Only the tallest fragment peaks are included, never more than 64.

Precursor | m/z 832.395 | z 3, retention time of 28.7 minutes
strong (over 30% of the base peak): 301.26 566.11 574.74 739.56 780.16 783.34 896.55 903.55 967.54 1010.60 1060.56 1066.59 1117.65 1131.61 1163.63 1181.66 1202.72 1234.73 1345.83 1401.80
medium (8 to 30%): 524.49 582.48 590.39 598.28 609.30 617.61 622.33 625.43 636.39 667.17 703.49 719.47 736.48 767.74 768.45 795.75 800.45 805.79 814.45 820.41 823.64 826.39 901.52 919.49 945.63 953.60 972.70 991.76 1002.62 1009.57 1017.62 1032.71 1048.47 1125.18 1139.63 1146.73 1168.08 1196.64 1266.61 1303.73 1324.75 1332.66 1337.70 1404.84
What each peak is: 524.49 [b9(2+)]; 574.74 [b10(2+)]; 582.48 [y11(2+)]; 590.39 [y6]; 622.33 [b11-18(2+)]; 667.17 [b12(2+)]; 820.41 [y8]; 901.52 [b8-18]; 919.49 [b8]; 953.60 [b17(2+)]; 967.54 [y9]; 1017.62 [b19(2+)]; 1066.59 [y10]; 1117.65 [b21(2+)]; 1163.63 [y11]; 1234.73 [y12]; 1332.66 [b12]
Best match: DGTHYHAHQTIAPVFDDAGTVSR (firm)
Modified residues: none
Chemical formula: C108H159N33O36
Calculated monoisotopic mass: 2494.1625 Da
Explained intensity: 32%
Cleavages seen: 11 of 22
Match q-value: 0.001
Order not fixed by the main ion series: D1-H8, A18-G19, T20-V21, S22-R23

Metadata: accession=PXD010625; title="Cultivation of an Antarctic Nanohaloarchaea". Sample conditions: run type: fraction series; organism: Candidatus Nanohaloarchaeum antarcticus with Halorubrum lacusprofundi (enrichment co-culture); material: cells (whole cell protein extract); extract: SDS-PAGE gel slice, in-gel trypsin digest; fraction: gel slice 95-175 kDa. The peptides come from proteins digested with trypsin. Instrument used: Orbitrap Fusion Lumos. Fragment masses are of low resolution, good to about 0.5 m/z.